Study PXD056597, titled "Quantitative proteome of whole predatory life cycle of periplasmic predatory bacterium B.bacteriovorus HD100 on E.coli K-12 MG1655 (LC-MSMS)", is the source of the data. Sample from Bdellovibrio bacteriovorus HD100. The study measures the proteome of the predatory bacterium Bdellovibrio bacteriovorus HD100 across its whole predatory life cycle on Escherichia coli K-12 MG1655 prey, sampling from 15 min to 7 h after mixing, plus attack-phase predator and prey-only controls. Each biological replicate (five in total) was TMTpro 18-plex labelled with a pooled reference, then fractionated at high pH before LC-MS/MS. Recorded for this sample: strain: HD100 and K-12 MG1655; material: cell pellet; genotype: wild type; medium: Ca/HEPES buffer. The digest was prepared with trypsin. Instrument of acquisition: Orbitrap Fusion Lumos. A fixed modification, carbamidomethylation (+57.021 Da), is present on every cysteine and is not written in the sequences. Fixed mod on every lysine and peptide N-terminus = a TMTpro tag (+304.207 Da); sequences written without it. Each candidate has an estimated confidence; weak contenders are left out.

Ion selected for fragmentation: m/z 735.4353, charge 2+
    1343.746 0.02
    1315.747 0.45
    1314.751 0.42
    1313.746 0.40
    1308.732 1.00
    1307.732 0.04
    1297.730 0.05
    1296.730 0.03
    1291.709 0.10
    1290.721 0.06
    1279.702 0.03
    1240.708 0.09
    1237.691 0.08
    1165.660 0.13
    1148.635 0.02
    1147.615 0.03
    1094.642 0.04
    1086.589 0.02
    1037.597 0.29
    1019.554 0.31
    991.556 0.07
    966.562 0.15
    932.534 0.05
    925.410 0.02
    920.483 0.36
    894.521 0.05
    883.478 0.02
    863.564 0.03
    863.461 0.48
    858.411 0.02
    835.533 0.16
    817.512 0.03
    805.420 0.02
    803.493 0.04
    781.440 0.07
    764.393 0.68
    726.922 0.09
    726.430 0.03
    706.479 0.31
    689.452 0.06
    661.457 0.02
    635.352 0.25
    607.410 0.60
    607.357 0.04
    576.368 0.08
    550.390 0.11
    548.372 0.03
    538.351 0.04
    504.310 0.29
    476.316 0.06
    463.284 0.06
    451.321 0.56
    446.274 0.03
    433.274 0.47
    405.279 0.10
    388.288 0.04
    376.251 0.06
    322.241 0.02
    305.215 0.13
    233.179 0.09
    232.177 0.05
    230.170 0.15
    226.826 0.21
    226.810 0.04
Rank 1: QAMEVGVK
Match probability: 99%
Formula: C52[13C]14H114N12[15N]4O18S; Mass error: -0.6 ppm; Intensity explained: 55%; Bonds covered: 7 of 7; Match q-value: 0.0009; Source protein: Aconitate hydratase A (leuC, Q6MJJ3); Organism: Bdellovibrio bacteriovorus; Observed mass: 1468.856 Da
Matched peaks:
    1343.746 0.02 [?]
    1315.747 0.45 [?]
    1314.751 0.42 [?]
    1313.746 0.40 [?]
    1308.732 1.00 [?]
    1307.732 0.04 [?]
    1297.730 0.05 [?]
    1296.730 0.03 [?]
    1291.709 0.10 [?]
    1290.721 0.06 [?]
    1279.702 0.03 [?]
    1240.708 0.09 [?]
    1237.691 0.08 [?]
    1165.660 0.13 [?]
    1148.635 0.02 [?]
    1147.615 0.03 [?]
    1094.642 0.04 [?]
    1086.589 0.02 [?]
    1037.597 0.29 [y7]
    1019.554 0.31 [b7]
    991.556 0.07 [a7]
    966.562 0.15 [y6]
    932.534 0.05 [?]
    925.410 0.02 [?]
    920.483 0.36 [b6]
    894.521 0.05 [?]
    883.478 0.02 [?]
    863.564 0.03 [?]
    863.461 0.48 [b5]
    858.411 0.02 [?]
    835.533 0.16 [?]
    817.512 0.03 [y5-H2O]
    805.420 0.02 [?]
    803.493 0.04 [?]
    781.440 0.07 [?]
    764.393 0.68 [b4]
    726.922 0.09 [parent-NH3 2+]
    726.430 0.03 [parent-H2O 2+]
    706.479 0.31 [y4]
    689.452 0.06 [y4-NH3]
    661.457 0.02 [?]
    635.352 0.25 [b3]
    607.410 0.60 [y3]
    607.357 0.04 [a3]
    576.368 0.08 [?]
    550.390 0.11 [y2]
    548.372 0.03 [?]
    538.351 0.04 [?]
    504.310 0.29 [b2]
    476.316 0.06 [a2]
    463.284 0.06 [?]
    451.321 0.56 [y1]
    446.274 0.03 [?]
    433.274 0.47 [b1]
    405.279 0.10 [a1]
    388.288 0.04 [?]
    376.251 0.06 [?]
    322.241 0.02 [?]
    305.215 0.13 [whole tag]
    233.179 0.09 [?]
    232.177 0.05 [?]
    230.170 0.15 [?]
    226.826 0.21 [?]
    226.810 0.04 [?]